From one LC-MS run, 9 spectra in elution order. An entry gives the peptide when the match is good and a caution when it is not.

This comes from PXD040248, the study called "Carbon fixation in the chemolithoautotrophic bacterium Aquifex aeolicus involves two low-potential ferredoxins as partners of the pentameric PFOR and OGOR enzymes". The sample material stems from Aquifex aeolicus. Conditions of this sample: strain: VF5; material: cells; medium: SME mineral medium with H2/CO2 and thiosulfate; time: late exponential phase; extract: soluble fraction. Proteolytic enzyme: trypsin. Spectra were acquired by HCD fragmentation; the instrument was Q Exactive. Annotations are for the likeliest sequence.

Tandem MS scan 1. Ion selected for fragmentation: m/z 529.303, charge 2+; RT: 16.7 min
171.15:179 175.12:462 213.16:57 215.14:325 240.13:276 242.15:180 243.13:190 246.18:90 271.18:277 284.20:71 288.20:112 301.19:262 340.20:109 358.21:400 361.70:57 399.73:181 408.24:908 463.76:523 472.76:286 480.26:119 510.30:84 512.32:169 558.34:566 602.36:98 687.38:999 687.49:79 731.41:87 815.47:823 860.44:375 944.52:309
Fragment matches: y6 = 687.38; y7 2+ = 408.24; y7 = 815.47; y5 = 558.34; y8-H2O 2+ = 463.76; y1 = 175.12; a2 = 215.14; y8 = 944.52; y8 2+ = 472.76; y2-NH3 = 271.18; b2 = 243.13; y7-NH3 2+ = 399.73; y2 = 288.20
Proposed peptide: IEKEGNVIR [very strong]
Theoretical neutral mass: 1056.5928 Da
Intensity explained: 69%
Bond coverage: 6 of 8
Precursor neutral mass: 1056.591 Da

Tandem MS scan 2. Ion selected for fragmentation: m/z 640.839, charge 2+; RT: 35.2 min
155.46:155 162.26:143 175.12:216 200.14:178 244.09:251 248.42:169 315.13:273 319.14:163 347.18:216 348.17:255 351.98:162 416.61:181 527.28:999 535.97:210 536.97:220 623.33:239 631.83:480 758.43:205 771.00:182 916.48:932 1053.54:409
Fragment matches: y10 2+ = 527.28; y9 = 916.48; precursor-H2O 2+ = 631.83; y10 = 1053.54; b3-NH3 = 348.17; y1 = 175.12; b3-H2O = 347.18; a2 = 200.14
Proposed peptide: QVHGTINGIGER [strong]
Theoretical neutral mass: 1279.6633 Da
Intensity explained: 59%
Bond coverage: 3 of 11
Precursor neutral mass: 1279.663 Da

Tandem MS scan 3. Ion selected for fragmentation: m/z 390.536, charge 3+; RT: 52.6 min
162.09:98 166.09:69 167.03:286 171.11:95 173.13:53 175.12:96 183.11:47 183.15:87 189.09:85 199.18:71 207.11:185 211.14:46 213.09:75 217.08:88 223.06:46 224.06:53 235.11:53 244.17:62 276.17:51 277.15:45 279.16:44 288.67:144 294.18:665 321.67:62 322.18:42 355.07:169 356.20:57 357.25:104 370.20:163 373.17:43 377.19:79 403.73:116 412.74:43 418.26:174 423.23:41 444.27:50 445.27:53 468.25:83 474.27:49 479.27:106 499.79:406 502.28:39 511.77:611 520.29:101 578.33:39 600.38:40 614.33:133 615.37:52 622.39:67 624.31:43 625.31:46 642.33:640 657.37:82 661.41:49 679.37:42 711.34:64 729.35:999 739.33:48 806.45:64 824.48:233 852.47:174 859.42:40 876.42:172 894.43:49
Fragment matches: y2 = 294.18; y8 2+ = 511.77; a2 = 207.11; b7 = 876.42; y6 2+ = 403.73; y7 2+ = 468.25; y6 = 806.45; b2 = 235.11; y2-H2O = 276.17; y2-NH3 = 277.15
Proposed peptide: FSEIRQDFK [very strong]
Theoretical neutral mass: 1168.5877 Da
Intensity explained: 25%
Bond coverage: 4 of 8
Precursor neutral mass: 1168.586 Da

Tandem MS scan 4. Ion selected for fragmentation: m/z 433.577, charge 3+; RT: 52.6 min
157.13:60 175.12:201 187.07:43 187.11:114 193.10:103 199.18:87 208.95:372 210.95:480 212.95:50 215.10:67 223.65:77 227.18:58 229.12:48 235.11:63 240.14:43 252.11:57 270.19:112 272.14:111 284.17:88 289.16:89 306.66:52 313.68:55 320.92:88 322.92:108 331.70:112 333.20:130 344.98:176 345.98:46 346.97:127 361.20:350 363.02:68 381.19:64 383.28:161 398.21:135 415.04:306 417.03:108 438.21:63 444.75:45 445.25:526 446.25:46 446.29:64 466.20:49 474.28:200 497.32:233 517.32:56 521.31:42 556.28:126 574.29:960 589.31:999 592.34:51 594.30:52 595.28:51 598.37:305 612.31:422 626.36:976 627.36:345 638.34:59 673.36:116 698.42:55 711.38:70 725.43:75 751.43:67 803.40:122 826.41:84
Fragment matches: b5 = 626.36; y5 = 574.29; y4 = 445.25; a5 = 598.37; b4 = 497.32; y1 = 175.12; b3 = 383.28; y5-H2O = 556.28; y6 = 673.36; b2 = 270.19; y2-NH3 = 272.14; y2 = 289.16; b6 = 725.43; b5 2+ = 313.68
Proposed peptide: RIINEVEGVNR [very strong]
Theoretical neutral mass: 1297.7102 Da
Intensity explained: 38%
Bond coverage: 8 of 10
Precursor neutral mass: 1297.709 Da
Likely co-fragmented peptide: RGFIDVDVNHK (3+, m/z 433.90): y2 = 284.17; b3 = 361.20; y3 = 398.21; b4 = 474.28; b5 = 589.31; y5 = 612.31; y6 = 711.38; b7 = 803.40; y7 = 826.41

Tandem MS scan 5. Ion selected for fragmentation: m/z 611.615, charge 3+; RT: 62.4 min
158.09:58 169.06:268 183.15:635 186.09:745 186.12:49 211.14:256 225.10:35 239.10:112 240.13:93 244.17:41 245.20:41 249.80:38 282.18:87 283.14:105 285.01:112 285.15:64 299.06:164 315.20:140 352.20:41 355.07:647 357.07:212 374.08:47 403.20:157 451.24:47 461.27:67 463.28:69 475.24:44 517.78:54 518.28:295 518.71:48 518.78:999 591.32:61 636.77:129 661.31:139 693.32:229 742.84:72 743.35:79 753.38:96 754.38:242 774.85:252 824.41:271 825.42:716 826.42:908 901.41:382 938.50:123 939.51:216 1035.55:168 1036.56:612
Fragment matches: b2 = 186.09; y8 = 901.41; b2-NH3 = 169.06; y13 2+ = 774.85; y12 2+ = 693.32; y3 = 315.20; y12-CH4SO 2+ = 661.31; y11 2+ = 636.77; y13-CH4SO 2+ isotope = 743.35; y13-CH4SO 2+ = 742.84; b3 = 285.15; a2 = 158.09; y4 = 475.24
Proposed peptide: ANVYLM(ox)SHPEEAC(cam)PAK [strong]
Theoretical neutral mass: 1831.8233 Da
Intensity explained: 25%
Bond coverage: 7 of 15
Precursor neutral mass: 1831.823 Da

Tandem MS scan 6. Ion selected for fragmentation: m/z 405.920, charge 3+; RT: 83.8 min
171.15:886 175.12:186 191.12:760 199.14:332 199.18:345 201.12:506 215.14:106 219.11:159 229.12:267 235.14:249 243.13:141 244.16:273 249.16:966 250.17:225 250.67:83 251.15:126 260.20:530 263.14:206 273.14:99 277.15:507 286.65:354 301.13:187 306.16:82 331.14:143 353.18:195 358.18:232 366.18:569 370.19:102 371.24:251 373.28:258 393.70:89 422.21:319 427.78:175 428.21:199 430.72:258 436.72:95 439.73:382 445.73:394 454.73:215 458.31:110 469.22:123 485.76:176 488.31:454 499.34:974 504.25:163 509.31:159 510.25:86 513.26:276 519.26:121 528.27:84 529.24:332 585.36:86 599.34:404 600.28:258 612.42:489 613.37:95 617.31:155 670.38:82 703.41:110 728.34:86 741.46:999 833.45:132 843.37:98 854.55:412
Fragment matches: y6 = 741.46; y4 = 499.34; a2 = 171.15; y5 = 612.42; y7 = 854.55; b2 = 199.14; y7 2+ = 427.78; y8 2+ = 509.31
Proposed peptide: VVYLELPVRK [very strong]
Theoretical neutral mass: 1214.7387 Da
Intensity explained: 25%
Bond coverage: 5 of 9
Precursor neutral mass: 1214.738 Da
Likely co-fragmented peptide: DLHYAQDLIK (3+, m/z 405.88): b2 = 229.12; y2 = 260.20; b3 = 366.18; y3 = 373.28; y4 = 488.31; b4 = 529.24; b5 = 600.28; b6 = 728.34; b7 = 843.37

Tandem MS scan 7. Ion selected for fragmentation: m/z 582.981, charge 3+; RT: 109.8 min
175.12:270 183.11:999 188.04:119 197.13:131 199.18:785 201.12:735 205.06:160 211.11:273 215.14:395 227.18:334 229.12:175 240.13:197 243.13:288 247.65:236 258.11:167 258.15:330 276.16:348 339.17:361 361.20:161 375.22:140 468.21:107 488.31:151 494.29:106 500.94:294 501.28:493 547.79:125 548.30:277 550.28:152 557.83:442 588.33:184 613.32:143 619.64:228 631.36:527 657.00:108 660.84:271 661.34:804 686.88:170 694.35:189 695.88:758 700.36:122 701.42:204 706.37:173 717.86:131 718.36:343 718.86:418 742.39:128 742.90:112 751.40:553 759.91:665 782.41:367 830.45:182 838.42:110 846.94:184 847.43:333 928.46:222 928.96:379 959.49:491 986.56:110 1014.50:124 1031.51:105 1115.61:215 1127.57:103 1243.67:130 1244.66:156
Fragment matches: y11 2+ = 695.88; a2 = 201.12; y12 2+ = 759.91; y12-NH3 2+ = 751.40; y10 2+ = 631.36; y8 2+ = 501.28; y9 2+ = 557.83; b3-H2O = 339.17; y2 = 276.16; y2-H2O = 258.15; b2-H2O = 211.11; b2 = 229.12; y11-H2O 2+ = 686.88; y4 = 488.31; y3 = 375.22; b4-H2O = 468.21; b9-NH3 = 1127.57
Proposed peptide: EVQEFLLREDIVEK [very strong]
Theoretical neutral mass: 1745.9200 Da
Intensity explained: 35%
Bond coverage: 8 of 13
Precursor neutral mass: 1745.921 Da

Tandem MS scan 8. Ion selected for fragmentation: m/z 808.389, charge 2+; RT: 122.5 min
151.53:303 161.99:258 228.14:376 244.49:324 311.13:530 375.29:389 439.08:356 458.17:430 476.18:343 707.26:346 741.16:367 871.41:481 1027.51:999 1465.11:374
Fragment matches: y9 = 1027.51; b3-H2O = 311.13; y7 = 871.41; b4-H2O = 458.17; b4 = 476.18
Proposed peptide: EAQM(ox)IGVYLFEDGK [weak]
Precursor neutral mass: 1614.763 Da

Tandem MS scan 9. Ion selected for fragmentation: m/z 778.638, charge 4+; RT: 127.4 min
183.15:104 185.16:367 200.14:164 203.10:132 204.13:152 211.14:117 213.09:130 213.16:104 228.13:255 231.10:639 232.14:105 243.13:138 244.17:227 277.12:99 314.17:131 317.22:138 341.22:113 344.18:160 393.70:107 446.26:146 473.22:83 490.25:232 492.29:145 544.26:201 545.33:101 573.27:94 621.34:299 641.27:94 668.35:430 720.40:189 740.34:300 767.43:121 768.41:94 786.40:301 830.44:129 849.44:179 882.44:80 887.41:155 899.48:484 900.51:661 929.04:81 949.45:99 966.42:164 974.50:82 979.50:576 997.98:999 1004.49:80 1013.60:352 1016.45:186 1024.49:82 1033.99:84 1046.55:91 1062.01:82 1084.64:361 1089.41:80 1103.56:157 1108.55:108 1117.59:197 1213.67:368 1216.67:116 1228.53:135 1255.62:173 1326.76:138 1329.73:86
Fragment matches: y18 2+ = 997.98; y9 = 979.50; b9 = 899.48; y6 = 668.35; b8 = 786.40; y9 2+ = 490.25; b11 = 1117.59; y11 = 1255.62; internal EAI = 314.17; y7 = 767.43; y10 = 1108.55; b8 2+ = 393.70; y17 2+ = 949.45; internal PPNC(cam)TA = 641.27; b10 = 1046.55; y19-H2O 2+ = 1024.49; y8 = 882.44
Proposed peptide: VGKDVSEAIFAPPNC(cam)TAVFEPDVPHMGVK [strong]
Theoretical neutral mass: 3110.5205 Da
Intensity explained: 34%
Bond coverage: 11 of 28
Precursor neutral mass: 3110.523 Da